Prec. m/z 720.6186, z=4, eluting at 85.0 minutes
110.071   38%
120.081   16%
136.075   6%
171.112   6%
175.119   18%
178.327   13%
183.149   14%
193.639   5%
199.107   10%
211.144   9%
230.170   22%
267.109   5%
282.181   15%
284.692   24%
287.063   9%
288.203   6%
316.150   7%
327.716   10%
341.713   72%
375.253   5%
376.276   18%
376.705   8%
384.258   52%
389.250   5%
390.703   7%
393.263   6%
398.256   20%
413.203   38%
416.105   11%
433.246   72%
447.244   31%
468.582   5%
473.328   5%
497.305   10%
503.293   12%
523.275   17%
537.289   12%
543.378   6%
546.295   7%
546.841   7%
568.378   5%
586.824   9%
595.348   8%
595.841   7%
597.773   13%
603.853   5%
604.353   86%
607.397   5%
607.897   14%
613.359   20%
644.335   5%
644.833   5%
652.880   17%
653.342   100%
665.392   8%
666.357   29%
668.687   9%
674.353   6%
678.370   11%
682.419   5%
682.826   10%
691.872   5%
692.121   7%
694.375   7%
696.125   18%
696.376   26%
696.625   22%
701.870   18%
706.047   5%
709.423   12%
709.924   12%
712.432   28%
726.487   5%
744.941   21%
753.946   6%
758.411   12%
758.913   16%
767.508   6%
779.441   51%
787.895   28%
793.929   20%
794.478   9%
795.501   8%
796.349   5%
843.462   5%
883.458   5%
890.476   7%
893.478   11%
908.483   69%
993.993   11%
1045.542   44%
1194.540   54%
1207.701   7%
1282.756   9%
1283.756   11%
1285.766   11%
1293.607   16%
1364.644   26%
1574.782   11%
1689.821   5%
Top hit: (+229.16)-RLS(+79.97)NLPTVDPIAVC(+45.99)HELYNTIR (0.99)
Elemental formula: C120[13C]4H205N33[15N]O38PS2
Monoisotopic mass: 2878.4438 Da
Protein: Protein polybromo-1 (Pbrm1, Q8BSQ9)
Protein's organism: Mus musculus
Precursor neutral mass: 2878.445 Da
Residues whose order the peaks leave open: L2-S3, P6-T7, L17-Y18
Fragment matches: 110.071: Imm-H, 136.075: Imm-Y, 171.112: int(AV), 175.119: y1, 183.149: int(LP-CO), 193.639: b1++, 199.107: int(PT), 211.144: int(LP), 230.170: intact tag, 267.109: int(HE), 282.181: int(PIA), 284.692: b3-H3PO4++, 287.063: int(C(+45.99)H), 288.203: y2, 316.150: int(TVD), 341.713: b4-H3PO4++, 389.250: y3, 390.703: b4++, 398.256: b5-H3PO4++, 413.203: int(PTVD), 416.105: int(C(+45.99)HE), 447.244: b5++, 497.305: b7-H3PO4++, 503.293: y4, 523.275: y8++, 537.289: b7-H2O++, 546.295: b7++, 546.841: b8-H3PO4++, 568.378: b3-H3PO4, 586.824: b8-H2O++, 597.773: y9++, 604.353: b9-H3PO4++, 644.335: b9-H2O++, 644.833: b9-NH3++, 652.880: b10-H3PO4++, 653.342: b9++, 666.357: b3, 682.419: b4-H3PO4, 682.826: y11++, 696.125: precursor-H3PO4++++, 696.376: precursor-H3PO4++++ isotope, 696.625: precursor-H3PO4++++ 2nd isotope, 701.870: b10++, 709.423: b11-H3PO4++, 709.924: b11-H3PO4++ isotope, 744.941: b12-H3PO4++, 758.411: b11++, 758.913: b11++ isotope, 779.441: y6, 787.895: y13++, 793.929: b12++, 794.478: b13-H3PO4++, 795.501: b5-H3PO4, 843.462: b13++, 890.476: y7-H2O, 893.478: b5, 908.483: y7, 993.993: y17++, 1045.542: y8, 1194.540: y9, 1207.701: b9-H3PO4, 1293.607: y10, 1364.644: y11, 1574.782: y13, 1689.821: y14

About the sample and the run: Derived from Mus musculus. Conditions of this sample: strain: C57BL/6J; material: quadriceps muscle; extract: TiO2 phosphopeptide enrichment (acetyl-lysine flow-through); sex: male; mixed groups: young, aged, aged + Corylin, pooled reference. Proteins were proteolysed with trypsin. Data were collected on Orbitrap Fusion Lumos.